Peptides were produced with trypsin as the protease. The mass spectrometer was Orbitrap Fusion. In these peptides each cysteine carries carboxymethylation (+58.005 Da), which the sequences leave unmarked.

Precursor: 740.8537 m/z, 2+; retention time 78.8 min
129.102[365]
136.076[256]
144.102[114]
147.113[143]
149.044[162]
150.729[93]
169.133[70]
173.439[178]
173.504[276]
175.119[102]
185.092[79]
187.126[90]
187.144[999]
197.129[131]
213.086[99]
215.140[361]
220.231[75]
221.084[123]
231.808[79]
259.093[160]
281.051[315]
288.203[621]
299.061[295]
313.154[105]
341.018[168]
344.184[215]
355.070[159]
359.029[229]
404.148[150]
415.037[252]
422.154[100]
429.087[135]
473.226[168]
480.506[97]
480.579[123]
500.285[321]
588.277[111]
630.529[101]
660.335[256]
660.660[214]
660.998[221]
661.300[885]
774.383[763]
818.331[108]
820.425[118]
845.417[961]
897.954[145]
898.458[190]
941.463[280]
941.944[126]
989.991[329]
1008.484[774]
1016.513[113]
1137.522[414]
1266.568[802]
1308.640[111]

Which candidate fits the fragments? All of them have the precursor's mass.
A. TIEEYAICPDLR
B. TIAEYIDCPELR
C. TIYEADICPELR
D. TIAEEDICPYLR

The answer is A.

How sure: very strong, 99%
Explained peaks: 136.076 = Y immonium | 175.119 = y1 | 185.092 = PD-CO internal | 187.144 = a2 | 197.129 = b2-H2O | 213.086 = PD internal | 215.140 = b2 | 259.093 = EE internal | 288.203 = y2 | 344.184 = b3 | 404.148 = EEY-H2O internal | 422.154 = EEY internal | 473.226 = b4 | 500.285 = y4 | 661.300 = y5 | 774.383 = y6 | 845.417 = y7 | 1008.484 = y8 | 1137.522 = y9 | 1266.568 = y10